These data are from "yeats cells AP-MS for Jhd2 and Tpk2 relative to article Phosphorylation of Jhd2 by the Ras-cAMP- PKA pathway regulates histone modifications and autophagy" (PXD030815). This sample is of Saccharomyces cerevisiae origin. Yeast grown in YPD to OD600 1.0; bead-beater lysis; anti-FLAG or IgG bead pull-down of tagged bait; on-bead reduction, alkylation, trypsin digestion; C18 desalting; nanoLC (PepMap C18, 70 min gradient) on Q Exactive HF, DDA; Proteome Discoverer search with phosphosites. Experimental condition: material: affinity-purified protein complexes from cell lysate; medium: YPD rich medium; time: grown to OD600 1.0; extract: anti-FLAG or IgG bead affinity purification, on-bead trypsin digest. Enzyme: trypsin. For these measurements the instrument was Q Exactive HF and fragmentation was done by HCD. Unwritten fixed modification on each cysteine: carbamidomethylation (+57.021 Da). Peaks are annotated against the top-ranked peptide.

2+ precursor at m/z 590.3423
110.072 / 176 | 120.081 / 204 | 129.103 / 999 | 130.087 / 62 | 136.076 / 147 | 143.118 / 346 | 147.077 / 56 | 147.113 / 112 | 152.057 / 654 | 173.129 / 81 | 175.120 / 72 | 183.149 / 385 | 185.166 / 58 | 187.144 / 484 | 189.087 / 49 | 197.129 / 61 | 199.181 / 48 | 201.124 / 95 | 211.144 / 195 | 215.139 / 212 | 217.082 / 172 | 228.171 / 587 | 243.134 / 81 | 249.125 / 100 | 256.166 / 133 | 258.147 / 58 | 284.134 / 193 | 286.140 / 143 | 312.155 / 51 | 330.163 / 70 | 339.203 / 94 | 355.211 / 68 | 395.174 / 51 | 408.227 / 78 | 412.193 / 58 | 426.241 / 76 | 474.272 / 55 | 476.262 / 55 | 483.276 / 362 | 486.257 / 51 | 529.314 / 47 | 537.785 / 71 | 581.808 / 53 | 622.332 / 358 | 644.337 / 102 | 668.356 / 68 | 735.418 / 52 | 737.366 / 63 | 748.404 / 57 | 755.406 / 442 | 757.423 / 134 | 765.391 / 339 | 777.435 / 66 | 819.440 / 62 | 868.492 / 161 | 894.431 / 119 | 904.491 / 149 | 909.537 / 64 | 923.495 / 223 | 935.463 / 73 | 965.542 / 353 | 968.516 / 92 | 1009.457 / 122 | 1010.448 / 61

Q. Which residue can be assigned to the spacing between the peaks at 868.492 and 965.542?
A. Delta = 97.050; match: proline (P) (residue mass 97.053).

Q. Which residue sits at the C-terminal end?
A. K, lysine.

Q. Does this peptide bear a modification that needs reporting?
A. None to report.

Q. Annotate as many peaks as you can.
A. y1 +K = 147.113 | y3 +HA = 355.211 | y7 = 755.406 | y8 +L = 868.492 | y9 +P = 965.542 | y9^2 = 483.276 | b2 +TI = 215.139 | y1-H2O = 129.103 | y1-NH3 = 130.087 | y2-NH3 = 201.124 | y9-H2O^2 = 474.272 | b2-H2O = 197.129 | a2 = 187.144 | imm(H) = 110.072

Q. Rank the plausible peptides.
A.
- TIPLSELAHAK - 99%

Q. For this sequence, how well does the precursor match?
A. The calculated m/z is 590.3402, so the error is +3.5 ppm.

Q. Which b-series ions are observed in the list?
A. b2.

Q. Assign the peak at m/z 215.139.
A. Identity of m/z 215.139: b2 - the first 2 residues (TI), charge 1+.